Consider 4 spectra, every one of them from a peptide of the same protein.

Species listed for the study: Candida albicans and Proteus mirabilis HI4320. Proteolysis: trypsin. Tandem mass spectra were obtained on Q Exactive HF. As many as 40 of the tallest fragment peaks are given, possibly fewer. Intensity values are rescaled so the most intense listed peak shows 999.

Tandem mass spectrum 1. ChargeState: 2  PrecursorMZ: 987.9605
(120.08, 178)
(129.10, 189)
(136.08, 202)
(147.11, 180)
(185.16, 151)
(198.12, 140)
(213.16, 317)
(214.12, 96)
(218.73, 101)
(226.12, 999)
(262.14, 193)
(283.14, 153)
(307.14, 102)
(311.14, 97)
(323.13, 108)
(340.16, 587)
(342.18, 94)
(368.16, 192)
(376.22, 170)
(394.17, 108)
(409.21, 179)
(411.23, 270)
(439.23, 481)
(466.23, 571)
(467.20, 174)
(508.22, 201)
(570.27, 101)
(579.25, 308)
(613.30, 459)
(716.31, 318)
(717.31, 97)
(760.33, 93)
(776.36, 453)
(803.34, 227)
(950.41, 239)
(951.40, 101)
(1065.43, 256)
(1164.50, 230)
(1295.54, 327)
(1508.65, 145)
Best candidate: AGLPQNVMVDFSHANSC[Carbamidomethyl]K
ID confidence: almost certain
Fragment assignments:
(120.08, 178) "Imm-F"
(129.10, 189) "y1-H2O"
(136.08, 202) "unknown"
(147.11, 180) "y1"
(185.16, 151) "unknown"
(198.12, 140) "unknown"
(213.16, 317) "unknown"
(214.12, 96) "unknown"
(218.73, 101) "unknown"
(226.12, 999) "unknown"
(262.14, 193) "unknown"
(283.14, 153) "unknown"
(307.14, 102) "y2"
(311.14, 97) "unknown"
(323.13, 108) "unknown"
(340.16, 587) "internal PQN"
(342.18, 94) "internal QNV"
(368.16, 192) "unknown"
(376.22, 170) "unknown"
(394.17, 108) "y3"
(409.21, 179) "unknown"
(411.23, 270) "unknown"
(439.23, 481) "internal PQNV"
(466.23, 571) "unknown"
(467.20, 174) "unknown"
(508.22, 201) "y4"
(570.27, 101) "internal PQNVM"
(579.25, 308) "y5"
(613.30, 459) "unknown"
(716.31, 318) "y6"
(717.31, 97) "unknown"
(760.33, 93) "unknown"
(776.36, 453) "unknown"
(803.34, 227) "y7"
(950.41, 239) "y8"
(951.40, 101) "unknown"
(1065.43, 256) "y9"
(1164.50, 230) "y10"
(1295.54, 327) "y11"
(1508.65, 145) "y13"

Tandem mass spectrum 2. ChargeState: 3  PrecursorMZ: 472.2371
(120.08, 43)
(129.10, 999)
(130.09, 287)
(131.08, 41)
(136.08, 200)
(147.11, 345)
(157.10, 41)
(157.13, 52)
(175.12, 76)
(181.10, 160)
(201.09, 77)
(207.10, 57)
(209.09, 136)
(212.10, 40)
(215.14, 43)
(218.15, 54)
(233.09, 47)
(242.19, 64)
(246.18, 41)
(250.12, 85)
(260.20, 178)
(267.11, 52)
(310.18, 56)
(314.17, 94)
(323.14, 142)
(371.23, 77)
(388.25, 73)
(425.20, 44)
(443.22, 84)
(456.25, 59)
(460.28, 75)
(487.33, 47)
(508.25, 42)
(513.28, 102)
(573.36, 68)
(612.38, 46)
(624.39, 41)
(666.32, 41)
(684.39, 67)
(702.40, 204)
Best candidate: EPNYSAEHVAAVK
ID confidence: almost certain
Fragment assignments:
(120.08, 43) "unknown"
(129.10, 999) "y1-H2O"
(130.09, 287) "y1-NH3"
(131.08, 41) "unknown"
(136.08, 200) "Imm-Y"
(147.11, 345) "y1"
(157.10, 41) "unknown"
(157.13, 52) "unknown"
(175.12, 76) "unknown"
(181.10, 160) "unknown"
(201.09, 77) "unknown"
(207.10, 57) "unknown"
(209.09, 136) "b2-H2O"
(212.10, 40) "unknown"
(215.14, 43) "unknown"
(218.15, 54) "unknown"
(233.09, 47) "unknown"
(242.19, 64) "unknown"
(246.18, 41) "y2"
(250.12, 85) "unknown"
(260.20, 178) "unknown"
(267.11, 52) "unknown"
(310.18, 56) "unknown"
(314.17, 94) "unknown"
(323.14, 142) "b3-H2O"
(371.23, 77) "y4-NH3"
(388.25, 73) "y4"
(425.20, 44) "unknown"
(443.22, 84) "unknown"
(456.25, 59) "y9++"
(460.28, 75) "unknown"
(487.33, 47) "y5"
(508.25, 42) "unknown"
(513.28, 102) "unknown"
(573.36, 68) "unknown"
(612.38, 46) "unknown"
(624.39, 41) "y6"
(666.32, 41) "unknown"
(684.39, 67) "unknown"
(702.40, 204) "unknown"

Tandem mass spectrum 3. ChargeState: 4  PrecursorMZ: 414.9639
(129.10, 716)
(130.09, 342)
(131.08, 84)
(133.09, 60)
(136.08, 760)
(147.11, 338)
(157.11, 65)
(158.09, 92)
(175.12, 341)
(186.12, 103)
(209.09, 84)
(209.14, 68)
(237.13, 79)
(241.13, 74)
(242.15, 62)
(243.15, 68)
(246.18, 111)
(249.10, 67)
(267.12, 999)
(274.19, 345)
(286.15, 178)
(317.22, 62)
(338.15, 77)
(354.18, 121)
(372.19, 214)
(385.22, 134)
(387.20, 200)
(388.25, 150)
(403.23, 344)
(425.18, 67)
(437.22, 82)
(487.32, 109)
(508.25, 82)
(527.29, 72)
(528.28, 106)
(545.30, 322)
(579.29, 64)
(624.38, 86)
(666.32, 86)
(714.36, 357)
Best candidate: GGKEPNYSAEHVAAVK
ID confidence: almost certain
Fragment assignments:
(129.10, 716) "y1-H2O"
(130.09, 342) "y1-NH3"
(131.08, 84) "unknown"
(133.09, 60) "unknown"
(136.08, 760) "Imm-Y"
(147.11, 338) "y1"
(157.11, 65) "unknown"
(158.09, 92) "unknown"
(175.12, 341) "unknown"
(186.12, 103) "unknown"
(209.09, 84) "unknown"
(209.14, 68) "unknown"
(237.13, 79) "unknown"
(241.13, 74) "unknown"
(242.15, 62) "internal VAA"
(243.15, 68) "b3"
(246.18, 111) "y2"
(249.10, 67) "unknown"
(267.12, 999) "unknown"
(274.19, 345) "unknown"
(286.15, 178) "unknown"
(317.22, 62) "y3"
(338.15, 77) "internal AEH"
(354.18, 121) "b4-H2O"
(372.19, 214) "b4"
(385.22, 134) "unknown"
(387.20, 200) "unknown"
(388.25, 150) "y4"
(403.23, 344) "unknown"
(425.18, 67) "internal SAEH"
(437.22, 82) "unknown"
(487.32, 109) "y5"
(508.25, 82) "unknown"
(527.29, 72) "unknown"
(528.28, 106) "unknown"
(545.30, 322) "unknown"
(579.29, 64) "unknown"
(624.38, 86) "y6"
(666.32, 86) "unknown"
(714.36, 357) "unknown"

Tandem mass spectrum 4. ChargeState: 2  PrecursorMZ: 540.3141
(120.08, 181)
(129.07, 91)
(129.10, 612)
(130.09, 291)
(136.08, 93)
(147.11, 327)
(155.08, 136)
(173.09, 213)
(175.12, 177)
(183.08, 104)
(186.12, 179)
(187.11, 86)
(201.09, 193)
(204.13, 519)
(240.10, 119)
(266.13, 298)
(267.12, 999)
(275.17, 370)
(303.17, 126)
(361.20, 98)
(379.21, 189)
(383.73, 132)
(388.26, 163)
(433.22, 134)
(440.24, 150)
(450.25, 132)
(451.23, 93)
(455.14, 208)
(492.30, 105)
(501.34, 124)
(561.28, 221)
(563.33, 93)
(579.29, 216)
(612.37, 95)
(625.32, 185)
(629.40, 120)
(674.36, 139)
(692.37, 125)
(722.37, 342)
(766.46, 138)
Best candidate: EAIHQILAGK
ID confidence: almost certain
Fragment assignments:
(120.08, 181) "unknown"
(129.07, 91) "internal AG"
(129.10, 612) "y1-H2O"
(130.09, 291) "y1-NH3"
(136.08, 93) "unknown"
(147.11, 327) "y1"
(155.08, 136) "unknown"
(173.09, 213) "a2"
(175.12, 177) "unknown"
(183.08, 104) "b2-H2O"
(186.12, 179) "y2-H2O"
(187.11, 86) "y2-NH3"
(201.09, 193) "b2"
(204.13, 519) "y2"
(240.10, 119) "unknown"
(266.13, 298) "internal HQ"
(267.12, 999) "unknown"
(275.17, 370) "y3"
(303.17, 126) "unknown"
(361.20, 98) "unknown"
(379.21, 189) "internal IHQ"
(383.73, 132) "y7++"
(388.26, 163) "y4"
(433.22, 134) "b4-H2O"
(440.24, 150) "unknown"
(450.25, 132) "internal AIHQ"
(451.23, 93) "b4"
(455.14, 208) "unknown"
(492.30, 105) "internal IHQI"
(501.34, 124) "y5"
(561.28, 221) "b5-H2O"
(563.33, 93) "unknown"
(579.29, 216) "b5"
(612.37, 95) "y6-NH3"
(625.32, 185) "unknown"
(629.40, 120) "y6"
(674.36, 139) "b6-H2O"
(692.37, 125) "b6"
(722.37, 342) "unknown"
(766.46, 138) "y7"

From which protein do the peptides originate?
Phospho-2-dehydro-3-deoxyheptonate aldolase (aroG, B4ESS9, Proteus mirabilis).

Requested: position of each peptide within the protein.
EAIHQILAGK (41-50), GGKEPNYSAEHVAAVK (235-250), EPNYSAEHVAAVK (238-250), AGLPQNVMVDFSHANSCK (256-273).

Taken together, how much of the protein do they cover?
The covered part amounts to 44 of 352 residues (12%).